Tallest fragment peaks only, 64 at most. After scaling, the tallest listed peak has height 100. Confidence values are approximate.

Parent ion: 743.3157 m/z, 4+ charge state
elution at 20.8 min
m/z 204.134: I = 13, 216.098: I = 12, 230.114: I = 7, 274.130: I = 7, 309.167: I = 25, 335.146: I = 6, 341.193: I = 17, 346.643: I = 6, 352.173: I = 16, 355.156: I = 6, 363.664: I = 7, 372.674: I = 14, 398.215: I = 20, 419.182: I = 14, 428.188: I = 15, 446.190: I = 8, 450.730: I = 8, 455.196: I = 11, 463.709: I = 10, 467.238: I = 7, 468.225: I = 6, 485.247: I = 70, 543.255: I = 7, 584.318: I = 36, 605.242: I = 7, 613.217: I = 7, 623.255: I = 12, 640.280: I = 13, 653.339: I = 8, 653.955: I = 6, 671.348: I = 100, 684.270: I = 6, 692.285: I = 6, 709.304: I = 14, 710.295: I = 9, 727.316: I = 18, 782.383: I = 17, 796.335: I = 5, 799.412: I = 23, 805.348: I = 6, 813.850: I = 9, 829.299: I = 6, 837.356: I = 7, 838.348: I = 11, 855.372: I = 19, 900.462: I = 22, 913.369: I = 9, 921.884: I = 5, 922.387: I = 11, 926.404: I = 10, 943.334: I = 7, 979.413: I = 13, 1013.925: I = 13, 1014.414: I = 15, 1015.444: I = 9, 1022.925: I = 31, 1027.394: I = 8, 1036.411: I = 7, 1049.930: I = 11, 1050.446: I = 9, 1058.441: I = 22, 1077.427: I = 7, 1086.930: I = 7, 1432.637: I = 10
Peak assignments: 204.134 -> y2 +GK | 341.193 -> y3 +H | 398.215 -> y4 +G | 485.247 -> y5 +S | 584.318 -> y6 +V | 671.348 -> y7 +S | 799.412 -> y8 +Q | 900.462 -> y9 +T | 450.730 -> y9++ | 1432.637 -> y14 | 813.850 -> y16++ +GH | 921.884 -> y18++ +SE | 979.413 -> y19++ +D | 1022.925 -> y20++ +S | 1058.441 -> y21++ +A | 352.173 -> b3 +GHR(cit) | 640.280 -> b7 | 727.316 -> b8 +S | 855.372 -> b9 +Q | 428.188 -> b9++ | 926.404 -> b10 +A | 463.709 -> b10++ | 467.238 -> y5-H2O | 468.225 -> y5-NH3 | 653.339 -> y7-H2O | 782.383 -> y8-NH3 | 543.255 -> y11-NH3++ | 805.348 -> y16-NH3++ | 913.369 -> y18-NH3++ | 1013.925 -> y20-H2O++ | 1014.414 -> y20-NH3++ | 1049.930 -> y21-NH3++ | 335.146 -> b3-NH3 | 623.255 -> b7-NH3 | 709.304 -> b8-H2O | 710.295 -> b8-NH3 | 355.156 -> b8-H2O++ | 837.356 -> b9-H2O | 838.348 -> b9-NH3 | 419.182 -> b9-H2O++ | 455.196 -> b10-NH3++ | 692.285 -> b15-H2O++ | 1027.394 -> b21-NH3++ | 1077.427 -> b22-H2O++ | 216.098 -> internal-SQ | 230.114 -> internal-TQ | 922.387 -> y18++ isotope
Suggested sequence: GHR(cit)GSSGSQASDSEGHSENSDTQSVSGHGK
Chance of being right: 90%
Mods: citrullination on R3
Calculated monoisotopic mass: 2969.2368 Da
Precursor mass error: -1.0 ppm
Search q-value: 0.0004
Protein: Filaggrin (FLG, P20930)
Location: 413-442
Organism: Homo sapiens
Measured neutral mass: 2969.234 Da
Stretches of unproven order: G1-R3, G4-G7, S13-E14, G15-H16, S17-D21, G29-K30

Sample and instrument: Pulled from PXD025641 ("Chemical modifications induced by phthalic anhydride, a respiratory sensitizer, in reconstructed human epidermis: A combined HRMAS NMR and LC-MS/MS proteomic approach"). The sample derives from Homo sapiens. Proteins precipitated with ammonium acetate in methanol, reduced with DTT, alkylated with iodoacetamide, trypsin digested; C18 nanoLC (160 min gradient), Orbitrap with HCD fragmentation, data-dependent MS/MS. Sample details: material: reconstructed human epidermis; treatment: phthalic anhydride (13C). Proteolysis was carried out with trypsin. For these measurements the instrument was Q Exactive HF.